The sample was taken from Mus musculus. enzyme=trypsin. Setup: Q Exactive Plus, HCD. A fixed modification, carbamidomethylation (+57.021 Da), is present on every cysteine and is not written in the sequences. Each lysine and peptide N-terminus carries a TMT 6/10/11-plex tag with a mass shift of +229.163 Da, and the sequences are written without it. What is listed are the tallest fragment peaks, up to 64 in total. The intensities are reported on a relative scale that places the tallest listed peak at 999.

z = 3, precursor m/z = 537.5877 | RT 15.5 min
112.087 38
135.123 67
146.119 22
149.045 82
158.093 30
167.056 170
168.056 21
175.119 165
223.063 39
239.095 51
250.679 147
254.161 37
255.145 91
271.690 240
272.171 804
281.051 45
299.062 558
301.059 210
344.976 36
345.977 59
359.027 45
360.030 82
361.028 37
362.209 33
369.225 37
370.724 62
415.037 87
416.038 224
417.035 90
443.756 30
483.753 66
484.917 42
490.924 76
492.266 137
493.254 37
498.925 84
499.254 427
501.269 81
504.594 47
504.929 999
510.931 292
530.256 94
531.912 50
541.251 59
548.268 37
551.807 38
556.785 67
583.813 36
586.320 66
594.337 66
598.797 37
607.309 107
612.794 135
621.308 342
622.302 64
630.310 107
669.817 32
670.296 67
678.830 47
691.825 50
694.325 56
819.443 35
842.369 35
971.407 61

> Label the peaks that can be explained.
{"R-NH3 immonium": 112.09, "y1-NH3": 158.09, "y1": 175.12, "y2-H2O": 254.16, "y2-NH3": 255.15, "b2 2+": 271.69, "y2": 272.17, "b4-H3PO4 2+": 370.72, "b6-H3PO4 2+": 492.27, "p-H3PO4 3+": 504.93, "y4": 530.26, "p-NH3 3+": 531.91, "b6 2+": 541.25, "b7-H3PO4 2+": 556.79, "b8-H3PO4 2+": 621.31, "b8 2+": 670.30, "y7-H3PO4": 842.37, "y8-H3PO4": 971.41}

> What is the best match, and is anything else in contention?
{"RRES(ph)QDEEPR": "99%"}

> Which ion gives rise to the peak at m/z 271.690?
The ion b2 2+ accounts for m/z 271.690: the first 2 residues (RR), charge 2+.